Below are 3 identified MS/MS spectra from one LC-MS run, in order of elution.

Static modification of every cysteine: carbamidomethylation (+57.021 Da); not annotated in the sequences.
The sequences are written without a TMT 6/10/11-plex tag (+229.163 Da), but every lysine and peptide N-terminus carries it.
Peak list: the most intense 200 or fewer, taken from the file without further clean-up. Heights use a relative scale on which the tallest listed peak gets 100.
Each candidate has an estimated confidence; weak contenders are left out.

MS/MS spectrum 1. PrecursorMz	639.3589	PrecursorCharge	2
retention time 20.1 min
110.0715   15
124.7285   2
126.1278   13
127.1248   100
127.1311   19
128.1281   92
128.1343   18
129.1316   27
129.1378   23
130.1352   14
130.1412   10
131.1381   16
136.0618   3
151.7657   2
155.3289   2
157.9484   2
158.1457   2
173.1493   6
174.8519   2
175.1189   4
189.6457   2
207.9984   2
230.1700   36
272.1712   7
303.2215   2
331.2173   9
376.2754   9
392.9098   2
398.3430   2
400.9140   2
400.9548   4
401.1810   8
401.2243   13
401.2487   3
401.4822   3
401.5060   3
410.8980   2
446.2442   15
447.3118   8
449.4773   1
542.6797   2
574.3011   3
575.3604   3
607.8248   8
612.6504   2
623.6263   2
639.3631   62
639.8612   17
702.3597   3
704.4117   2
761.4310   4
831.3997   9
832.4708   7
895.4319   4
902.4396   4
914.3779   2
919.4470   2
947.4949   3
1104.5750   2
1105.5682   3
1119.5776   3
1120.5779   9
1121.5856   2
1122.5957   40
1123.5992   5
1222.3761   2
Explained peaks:
m/z 126.13: reporter
m/z 127.12: reporter
m/z 127.13: reporter
m/z 128.13: reporter
m/z 128.13: reporter
m/z 129.13: reporter
m/z 129.14: reporter
m/z 130.14: reporter
m/z 130.14: reporter
m/z 131.14: reporter
m/z 230.17: cleaved tag
m/z 303.22: a1
m/z 331.22: b1
m/z 376.28: y1
m/z 446.24: b2
m/z 447.31: y2
m/z 574.30: b4
m/z 702.36: b5
m/z 704.41: y4
m/z 761.43: y5
m/z 831.40: b6
m/z 832.47: y6
m/z 902.44: b7
m/z 947.49: y7
Best match: TDAGQEAK
Probability: 99%
Matched intensity: 63%
Bond coverage: 7 of 7
Protein: Complement C3 (C3, P01026)
Organism: Rattus norvegicus
Precursor neutral mass: 1276.703 Da

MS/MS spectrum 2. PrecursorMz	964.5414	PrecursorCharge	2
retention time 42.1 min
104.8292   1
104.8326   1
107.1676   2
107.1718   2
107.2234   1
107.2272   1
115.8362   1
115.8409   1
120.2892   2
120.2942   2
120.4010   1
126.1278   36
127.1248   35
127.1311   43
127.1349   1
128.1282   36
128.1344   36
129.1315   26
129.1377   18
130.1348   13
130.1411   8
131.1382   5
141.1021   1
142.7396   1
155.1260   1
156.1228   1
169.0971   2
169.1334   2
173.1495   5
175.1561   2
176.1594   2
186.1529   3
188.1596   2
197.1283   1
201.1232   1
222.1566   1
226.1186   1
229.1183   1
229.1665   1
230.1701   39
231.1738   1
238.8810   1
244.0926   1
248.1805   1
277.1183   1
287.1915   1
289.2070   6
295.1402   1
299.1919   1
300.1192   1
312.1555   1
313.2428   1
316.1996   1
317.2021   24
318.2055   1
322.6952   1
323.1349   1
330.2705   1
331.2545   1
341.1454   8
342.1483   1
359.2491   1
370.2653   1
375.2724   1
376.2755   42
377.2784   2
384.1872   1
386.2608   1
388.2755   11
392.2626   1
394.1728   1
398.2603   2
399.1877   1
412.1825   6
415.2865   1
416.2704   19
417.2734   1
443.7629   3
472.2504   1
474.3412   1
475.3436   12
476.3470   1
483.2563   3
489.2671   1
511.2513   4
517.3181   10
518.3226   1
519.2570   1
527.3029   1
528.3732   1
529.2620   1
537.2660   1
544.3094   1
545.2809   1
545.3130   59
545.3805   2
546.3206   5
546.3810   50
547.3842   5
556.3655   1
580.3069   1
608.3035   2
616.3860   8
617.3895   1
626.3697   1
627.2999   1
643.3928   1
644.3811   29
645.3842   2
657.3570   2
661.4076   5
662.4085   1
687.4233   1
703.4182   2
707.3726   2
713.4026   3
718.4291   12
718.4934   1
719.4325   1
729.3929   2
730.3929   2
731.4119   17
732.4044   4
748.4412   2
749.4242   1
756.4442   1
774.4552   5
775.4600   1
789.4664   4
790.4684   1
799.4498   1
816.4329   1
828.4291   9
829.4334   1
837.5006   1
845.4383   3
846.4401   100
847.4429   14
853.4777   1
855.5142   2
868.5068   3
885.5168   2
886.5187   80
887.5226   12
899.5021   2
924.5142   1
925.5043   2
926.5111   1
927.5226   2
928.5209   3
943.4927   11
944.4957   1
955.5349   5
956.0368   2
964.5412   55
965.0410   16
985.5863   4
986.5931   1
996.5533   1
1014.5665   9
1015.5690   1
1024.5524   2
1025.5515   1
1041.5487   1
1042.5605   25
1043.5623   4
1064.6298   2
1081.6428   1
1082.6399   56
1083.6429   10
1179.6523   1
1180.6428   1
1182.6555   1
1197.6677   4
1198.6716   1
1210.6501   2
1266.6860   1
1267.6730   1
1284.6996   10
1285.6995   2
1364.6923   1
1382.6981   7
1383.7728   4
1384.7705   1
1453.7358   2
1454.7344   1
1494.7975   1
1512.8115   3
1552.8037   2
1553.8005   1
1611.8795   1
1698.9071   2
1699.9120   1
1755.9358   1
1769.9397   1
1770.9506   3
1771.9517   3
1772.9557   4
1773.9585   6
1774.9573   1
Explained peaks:
m/z 126.13: reporter
m/z 127.12: reporter
m/z 127.13: reporter
m/z 127.13: reporter
m/z 128.13: reporter
m/z 128.13: reporter
m/z 129.13: reporter
m/z 129.14: reporter
m/z 130.13: reporter
m/z 130.14: reporter
m/z 131.14: reporter
m/z 141.10: internal PA-CO
m/z 169.10: internal PA
m/z 169.13: internal PV-CO
m/z 197.13: internal PV
m/z 201.12: internal VE-CO
m/z 226.12: internal PAG
m/z 229.12: internal VE
m/z 230.17: cleaved tag
m/z 231.17: cleaved tag iso1
m/z 244.09: internal AGD
m/z 289.21: a1
m/z 300.12: internal SDP
m/z 312.16: internal DPV
m/z 317.20: b1
m/z 318.21: b1 iso1
m/z 341.15: internal PAGD
m/z 342.15: internal PAGD iso1
m/z 359.25: y1-NH3
m/z 376.28: y1
m/z 377.28: y1 iso1
m/z 388.28: a2
m/z 398.26: b2-H2O
m/z 399.19: internal VSDP
m/z 412.18: internal PAGDA
m/z 416.27: b2
m/z 417.27: b2 iso1
m/z 443.76: y7²⁺
m/z 475.34: y2
m/z 476.35: y2 iso1
m/z 511.25: internal PAGDAV
m/z 517.32: a3
m/z 518.32: a3 iso1
m/z 527.30: b3-H2O
m/z 528.37: y3-H2O
m/z 537.27: internal PVPAGD
m/z 545.31: b3
m/z 546.32: b3 iso1
m/z 546.38: y3
m/z 547.38: y3 iso1
m/z 616.39: a4
m/z 617.39: a4 iso1
m/z 626.37: b4-H2O
m/z 643.39: y4-H2O
m/z 644.38: b4
m/z 645.38: b4 iso1
m/z 661.41: y4
m/z 662.41: y4 iso1
m/z 703.42: a5
m/z 713.40: b5-H2O
m/z 718.43: y5
m/z 719.43: y5 iso1
m/z 731.41: b5
m/z 789.47: y6
m/z 790.47: y6 iso1
m/z 828.43: b6-H2O
m/z 829.43: b6-H2O iso1
m/z 846.44: b6
m/z 847.44: b6 iso1
m/z 868.51: y7-H2O
m/z 886.52: y7
m/z 887.52: y7 iso1
m/z 943.49: b7
m/z 944.50: b7 iso1
m/z 955.53: parent-H2O²⁺
m/z 956.04: parent-H2O²⁺ iso1
m/z 964.54: parent²⁺
m/z 965.04: parent²⁺ iso1
m/z 985.59: y8
m/z 986.59: y8 iso1
m/z 1014.57: a8
m/z 1015.57: a8 iso1
m/z 1024.55: b8-H2O
m/z 1025.55: b8-H2O iso1
m/z 1042.56: b8
m/z 1043.56: b8 iso1
m/z 1064.63: y9-H2O
m/z 1082.64: y9
m/z 1083.64: y9 iso1
m/z 1179.65: y10-H2O
m/z 1182.66: a10
m/z 1197.67: y10
m/z 1198.67: y10 iso1
m/z 1210.65: b10
m/z 1266.69: y11-H2O
m/z 1267.67: b11
m/z 1284.70: y11
m/z 1285.70: y11 iso1
m/z 1364.69: b12-H2O
m/z 1382.70: b12
m/z 1383.77: y12
m/z 1384.77: y12 iso1
m/z 1453.74: b13
m/z 1454.73: b13 iso1
m/z 1494.80: y13-H2O
m/z 1512.81: y13
m/z 1552.80: b14
m/z 1553.80: b14 iso1
m/z 1611.88: y14
Best match: SVEVSDPVPAGDAVK
Probability: 99%
Matched intensity: 91%
Bond coverage: 14 of 14
Protein: Protein-glutamine gamma-glutamyltransferase 2 (Tgm2, Q9WVJ6)
Organism: Rattus norvegicus
Precursor neutral mass: 1927.068 Da

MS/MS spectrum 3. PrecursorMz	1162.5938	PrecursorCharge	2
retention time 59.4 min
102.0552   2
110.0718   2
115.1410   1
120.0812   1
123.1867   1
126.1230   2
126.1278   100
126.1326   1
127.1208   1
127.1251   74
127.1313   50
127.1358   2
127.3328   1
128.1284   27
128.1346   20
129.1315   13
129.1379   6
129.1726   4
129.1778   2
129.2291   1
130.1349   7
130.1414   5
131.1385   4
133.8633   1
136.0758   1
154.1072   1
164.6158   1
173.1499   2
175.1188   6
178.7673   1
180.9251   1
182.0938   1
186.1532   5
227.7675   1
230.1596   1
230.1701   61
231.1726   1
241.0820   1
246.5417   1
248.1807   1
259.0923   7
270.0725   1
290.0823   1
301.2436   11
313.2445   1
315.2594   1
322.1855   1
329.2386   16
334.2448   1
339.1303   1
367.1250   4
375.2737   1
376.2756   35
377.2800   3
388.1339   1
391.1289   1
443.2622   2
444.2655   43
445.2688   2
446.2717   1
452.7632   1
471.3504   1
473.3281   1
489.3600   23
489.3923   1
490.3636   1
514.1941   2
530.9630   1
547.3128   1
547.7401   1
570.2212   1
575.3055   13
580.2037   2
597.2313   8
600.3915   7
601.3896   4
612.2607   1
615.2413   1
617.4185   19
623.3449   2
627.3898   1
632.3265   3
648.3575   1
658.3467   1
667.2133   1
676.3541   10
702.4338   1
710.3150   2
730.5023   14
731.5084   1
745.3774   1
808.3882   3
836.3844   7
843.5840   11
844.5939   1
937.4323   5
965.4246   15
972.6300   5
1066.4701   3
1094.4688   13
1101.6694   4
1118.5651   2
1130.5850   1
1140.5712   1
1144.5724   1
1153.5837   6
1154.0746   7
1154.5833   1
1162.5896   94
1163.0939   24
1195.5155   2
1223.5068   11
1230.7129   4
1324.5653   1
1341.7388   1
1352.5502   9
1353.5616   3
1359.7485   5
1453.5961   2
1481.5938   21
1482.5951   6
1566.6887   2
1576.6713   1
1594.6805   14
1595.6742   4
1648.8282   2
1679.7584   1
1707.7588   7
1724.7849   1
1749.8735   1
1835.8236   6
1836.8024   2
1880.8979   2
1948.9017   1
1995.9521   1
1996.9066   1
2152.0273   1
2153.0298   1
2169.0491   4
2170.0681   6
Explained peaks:
m/z 102.06: immonium E
m/z 126.12: reporter
m/z 126.13: reporter
m/z 126.13: reporter
m/z 127.12: reporter
m/z 127.13: reporter
m/z 127.13: reporter
m/z 127.14: reporter
m/z 128.13: reporter
m/z 128.13: reporter
m/z 129.13: reporter
m/z 129.14: reporter
m/z 130.13: reporter
m/z 130.14: reporter
m/z 131.14: reporter
m/z 230.17: cleaved tag
m/z 231.17: cleaved tag iso1
m/z 241.08: internal EE-H2O
m/z 259.09: internal EE
m/z 290.08: internal CE
m/z 301.24: a1
m/z 329.24: b1
m/z 376.28: y1
m/z 377.28: y1 iso1
m/z 388.13: internal EEE
m/z 391.13: internal TCE
m/z 444.27: b2
m/z 445.27: b2 iso1
m/z 446.27: b2 iso2
m/z 471.35: y2-H2O
m/z 489.36: y2
m/z 490.36: y2 iso1
m/z 547.31: a3
m/z 575.31: b3
m/z 600.39: y3-NH3
m/z 601.39: y3-NH3 iso1
m/z 617.42: y3
m/z 648.36: a4
m/z 658.35: b4-H2O
m/z 676.35: b4
m/z 730.50: y4
m/z 731.51: y4 iso1
m/z 808.39: a5
m/z 836.38: b5
m/z 843.58: y5
m/z 844.59: y5 iso1
m/z 937.43: a6
m/z 965.42: b6
m/z 972.63: y6
m/z 1066.47: a7
m/z 1094.47: b7
m/z 1101.67: y7
m/z 1153.58: parent-H2O²⁺
m/z 1162.59: parent²⁺
m/z 1163.09: parent²⁺ iso1
m/z 1195.52: a8
m/z 1223.51: b8
m/z 1230.71: y8
m/z 1324.57: a9
m/z 1341.74: y9-H2O
m/z 1352.55: b9
m/z 1353.56: b9 iso1
m/z 1359.75: y9
m/z 1453.60: a10
m/z 1481.59: b10
m/z 1482.60: b10 iso1
m/z 1566.69: a11
m/z 1576.67: b11-H2O
m/z 1594.68: b11
m/z 1595.67: b11 iso1
m/z 1648.83: y11
m/z 1679.76: a12
m/z 1707.76: b12
m/z 1749.87: y12
m/z 1835.82: b13
m/z 1948.90: b14
m/z 1995.95: y14
Best match: VDMTCEEEEELLQLK
Probability: 99%
Matched intensity: 89%
Bond coverage: 14 of 14
Protein: Peptidyl-prolyl cis-trans isomerase FKBP8 (Fkbp8, Q3B7U9)
Organism: Rattus norvegicus
Precursor neutral mass: 2323.173 Da

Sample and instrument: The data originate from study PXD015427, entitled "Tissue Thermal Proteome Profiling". The sample analysed here came from Rattus norvegicus. Digestion was done with trypsin. Which instrument and fragmentation? Q Exactive and HCD.